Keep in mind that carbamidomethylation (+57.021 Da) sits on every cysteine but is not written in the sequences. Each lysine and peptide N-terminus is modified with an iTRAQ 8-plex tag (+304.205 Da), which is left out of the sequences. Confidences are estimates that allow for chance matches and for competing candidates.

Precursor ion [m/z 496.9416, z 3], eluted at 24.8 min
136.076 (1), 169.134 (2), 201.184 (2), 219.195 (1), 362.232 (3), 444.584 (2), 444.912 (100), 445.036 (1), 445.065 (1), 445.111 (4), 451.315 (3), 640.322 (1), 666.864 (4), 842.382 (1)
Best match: GYDSDPVK
Reliability: 0.90
Formula: C52[13C]14H105N15[15N]2O21; Theoretical neutral mass: 1487.8081 Da; Precursor mass error: -3.5 ppm; Matched intensity: 8%; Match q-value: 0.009; Source protein: DNA topoisomerase 2-alpha (Top2a, P41516)
What each peak is: 451.315 (y1), 362.232 (b1), 640.322 (b3), 842.382 (b5), 136.076 (immonium Y)

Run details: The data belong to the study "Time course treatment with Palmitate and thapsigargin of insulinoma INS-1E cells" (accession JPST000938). Species sampled: Rattus rattus. Experimental condition: material: INS-1E insulinoma cells; strain: INS-1E. Digest: trypsin. Which instrument and fragmentation? LTQ Orbitrap Velos and HCD.